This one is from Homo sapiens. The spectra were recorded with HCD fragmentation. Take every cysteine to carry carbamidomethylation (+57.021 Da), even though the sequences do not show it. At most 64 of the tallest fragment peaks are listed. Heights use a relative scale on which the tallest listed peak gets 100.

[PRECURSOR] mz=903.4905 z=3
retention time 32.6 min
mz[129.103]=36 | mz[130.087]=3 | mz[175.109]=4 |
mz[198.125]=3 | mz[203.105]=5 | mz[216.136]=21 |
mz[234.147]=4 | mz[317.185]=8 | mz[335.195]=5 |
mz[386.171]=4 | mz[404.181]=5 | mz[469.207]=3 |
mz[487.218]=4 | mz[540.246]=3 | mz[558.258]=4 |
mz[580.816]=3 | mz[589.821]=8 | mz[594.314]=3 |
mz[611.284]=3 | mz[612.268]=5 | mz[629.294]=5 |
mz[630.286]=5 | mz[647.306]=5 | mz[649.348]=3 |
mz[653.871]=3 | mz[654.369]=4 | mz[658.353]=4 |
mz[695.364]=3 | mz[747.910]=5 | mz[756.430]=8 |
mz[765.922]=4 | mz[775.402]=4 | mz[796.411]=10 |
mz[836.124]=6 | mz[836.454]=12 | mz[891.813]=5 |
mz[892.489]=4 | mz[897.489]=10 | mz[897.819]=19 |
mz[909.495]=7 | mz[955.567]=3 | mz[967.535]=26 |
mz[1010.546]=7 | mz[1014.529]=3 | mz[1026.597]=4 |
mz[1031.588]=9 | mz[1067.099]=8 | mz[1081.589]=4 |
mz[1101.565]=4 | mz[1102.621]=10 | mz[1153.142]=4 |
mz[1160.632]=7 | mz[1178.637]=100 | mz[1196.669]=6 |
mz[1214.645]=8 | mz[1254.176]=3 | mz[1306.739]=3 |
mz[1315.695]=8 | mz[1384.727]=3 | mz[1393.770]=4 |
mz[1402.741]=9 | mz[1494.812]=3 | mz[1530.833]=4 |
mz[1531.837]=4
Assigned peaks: {"y2 +SK": 234.147, "y3 +T": 335.195, "y6 +TSA": 594.314, "y7 +T": 695.364, "y8 +T": 796.411, "y9 +L": 909.495, "y10 +T": 1010.546, "y11 +A": 1081.589, "y12 +P": 1178.637, "y12++": 589.821, "y13 +K": 1306.739, "y13++": 653.871, "y14 +S": 1393.770, "y15 +T": 1494.812, "y15++": 747.910, "y20++": 967.535, "y21++ +K": 1031.588, "y22++ +A": 1067.099, "y23++ +A": 1102.621, "y24++ +T": 1153.142, "y25++ +S": 1196.669, "y26+++ +N": 836.124, "b2 +TT": 203.105, "b4 +NS": 404.181, "b7 +TAA": 647.306, "b8 +K": 775.402, "b11 +PAA": 1014.529, "b12 +S": 1101.565, "b13 +I": 1214.645, "b14 +T": 1315.695, "b14++": 658.353, "b15 +S": 1402.741, "b16 +K": 1530.833, "b16++": 765.922, "y1-H2O": 129.103, "y1-NH3": 130.087, "y2-H2O": 216.136, "y3-H2O": 317.185, "y12-H2O": 1160.632, "y12-H2O++": 580.816, "b4-H2O": 386.171, "b5-H2O": 487.218, "b6-H2O": 558.258, "b7-H2O": 629.294, "b7-NH3": 630.286, "b14-H2O++": 649.348, "b15-H2O": 1384.727, "a2": 175.109, "parent-H2O+++": 897.489, "parent-NH3+++": 897.819, "y13++ isotope": 654.369, "y26+++ isotope": 836.454, "b16 isotope": 1531.837}
Rank 1: TTNSTAAKPAASITSKPATLTTTSATSK (confidence 0.99)
Mods: none
Molecular formula: C113H198N32O44
Explained intensity: 91%
Bond coverage: 21 of 27
Protein match: BUB3-interacting and GLEBS motif-containing protein ZNF207 (ZNF207, O43670)
Protein positions: 335-362
Taxon: Homo sapiens
Observed mass: 2707.450 Da